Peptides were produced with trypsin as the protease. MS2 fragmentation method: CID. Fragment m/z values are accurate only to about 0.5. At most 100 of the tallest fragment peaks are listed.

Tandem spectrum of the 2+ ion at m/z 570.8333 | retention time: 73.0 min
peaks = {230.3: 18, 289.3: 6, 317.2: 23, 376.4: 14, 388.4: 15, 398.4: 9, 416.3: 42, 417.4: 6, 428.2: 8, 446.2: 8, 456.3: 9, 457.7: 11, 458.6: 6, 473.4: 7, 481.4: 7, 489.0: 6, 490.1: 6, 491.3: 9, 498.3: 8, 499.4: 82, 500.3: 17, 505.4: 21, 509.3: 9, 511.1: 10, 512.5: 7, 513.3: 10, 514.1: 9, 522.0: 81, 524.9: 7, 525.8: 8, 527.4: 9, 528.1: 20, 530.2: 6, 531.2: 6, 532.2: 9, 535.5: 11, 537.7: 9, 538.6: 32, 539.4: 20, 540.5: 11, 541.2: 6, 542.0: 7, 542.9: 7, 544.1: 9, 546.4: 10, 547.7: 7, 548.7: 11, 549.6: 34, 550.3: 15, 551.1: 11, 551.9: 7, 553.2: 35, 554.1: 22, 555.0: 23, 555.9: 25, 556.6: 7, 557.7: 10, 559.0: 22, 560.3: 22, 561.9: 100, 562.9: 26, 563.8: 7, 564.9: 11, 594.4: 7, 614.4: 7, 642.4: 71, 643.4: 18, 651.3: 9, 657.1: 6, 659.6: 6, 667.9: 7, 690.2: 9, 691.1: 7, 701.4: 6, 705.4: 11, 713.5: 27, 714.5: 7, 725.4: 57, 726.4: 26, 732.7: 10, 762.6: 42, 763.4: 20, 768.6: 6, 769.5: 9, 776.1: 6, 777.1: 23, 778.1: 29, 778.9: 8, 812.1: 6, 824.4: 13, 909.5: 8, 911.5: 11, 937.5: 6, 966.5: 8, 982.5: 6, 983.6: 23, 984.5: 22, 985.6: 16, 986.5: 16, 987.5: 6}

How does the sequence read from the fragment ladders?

At charge 2+, a precursor m/z of 570.8333 gives a neutral mass of 1139.652 Da.

y series (read from the C-terminus; start 19.018, water plus a proton):
y ion 428.2: +409.2 = residues left unassigned
y ion 499.4: +71.2 = A
y ion 725.4: +226.0 = possibly E + P, or L/I + L/I
y ion 824.4: +99.0 = V
From the final y ion to the full peptide (MH+): 316.3 = S with the terminal +229.16

Beginning at a proton (1.007), read the b ions from the N-terminus:
b1 317.2: +316.2 = S with the terminal +229.16
b2 416.3: +99.1 = V
b3 513.3: +97.0 = P
b4 642.4: +129.1 = E
b5 713.5: +71.1 = A
b7 909.5: +196.0 = possibly P + V
b8 966.5: +57.0 = G
Gap between the last b ion and the whole peptide (MH+, less water): 156.1 = R

From these steps alone: [+229.1629]-SVPEA<gap 196.0>GR.

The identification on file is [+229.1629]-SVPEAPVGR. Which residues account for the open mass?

196.0 Da is PV, whose residues add up to 196.121.
Whole peptide: calculated 1139.650 Da, measured 1139.652.

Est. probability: 99%
Interpreted peaks:
- 289.3: a1
- 317.2: b1
- 388.4: a2
- 416.3: b2
- 417.4: b2 iso1
- 428.2: y4
- 481.4: y5-H2O
- 499.4: y5
- 500.3: y5 iso1
- 513.3: b3
- 561.9: parent-H2O^2
- 614.4: a4
- 642.4: b4
- 643.4: b4 iso1
- 713.5: b5
- 714.5: b5 iso1
- 725.4: y7
- 726.4: y7 iso1
- 824.4: y8
- 909.5: b7
- 966.5: b8